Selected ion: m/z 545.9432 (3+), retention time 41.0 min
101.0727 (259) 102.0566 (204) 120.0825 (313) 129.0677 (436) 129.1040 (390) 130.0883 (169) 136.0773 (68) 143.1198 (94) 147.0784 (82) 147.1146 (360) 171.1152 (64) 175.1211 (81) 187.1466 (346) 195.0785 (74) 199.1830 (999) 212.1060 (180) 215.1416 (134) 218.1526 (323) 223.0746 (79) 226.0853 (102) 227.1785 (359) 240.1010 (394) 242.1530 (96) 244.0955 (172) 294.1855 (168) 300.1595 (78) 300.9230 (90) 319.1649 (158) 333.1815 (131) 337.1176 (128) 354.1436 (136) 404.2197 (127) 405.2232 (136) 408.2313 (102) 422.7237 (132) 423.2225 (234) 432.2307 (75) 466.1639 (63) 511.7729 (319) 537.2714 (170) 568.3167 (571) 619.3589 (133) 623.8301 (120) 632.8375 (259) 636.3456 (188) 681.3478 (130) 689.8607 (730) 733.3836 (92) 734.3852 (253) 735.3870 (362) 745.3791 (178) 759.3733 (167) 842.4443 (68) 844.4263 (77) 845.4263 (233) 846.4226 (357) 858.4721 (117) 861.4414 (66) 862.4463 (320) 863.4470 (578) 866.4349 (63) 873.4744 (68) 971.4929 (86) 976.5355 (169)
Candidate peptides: {"EQNELRTEVENFK": "very strong"}
PTMs: none; Theoretical neutral mass: 1634.7900 Da; Explained intensity: 39%; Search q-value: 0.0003; Order taken from the database: E1-Q2, T7-E8
Assigned peaks: y1 at 147.1146, y2 at 294.1855, y3 at 408.2313, y4 at 537.2714, y5 at 636.3456, y7 at 866.4349, y8^2+ at 511.7729, y9^2+ at 568.3167, y10^2+ at 632.8375, y11^2+ at 689.8607, y1-H2O at 129.1040, y1-NH3 at 130.0883, y10-H2O^2+ at 623.8301, y11-NH3^2+ at 681.3478, y12-NH3^2+ at 745.3791, b2-H2O at 240.1010, b3-H2O at 354.1436, a1 at 102.0566, immonium Q at 101.0727, immonium F at 120.0825

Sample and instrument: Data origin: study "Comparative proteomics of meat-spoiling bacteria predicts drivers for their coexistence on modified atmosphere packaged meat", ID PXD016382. Conditions of this sample: material: bacterial cells; medium: meat simulation medium; time: exponential growth phase. Enzyme: trypsin. The mass spectrometer used was Q Exactive HF-X, with HCD as the fragmentation method.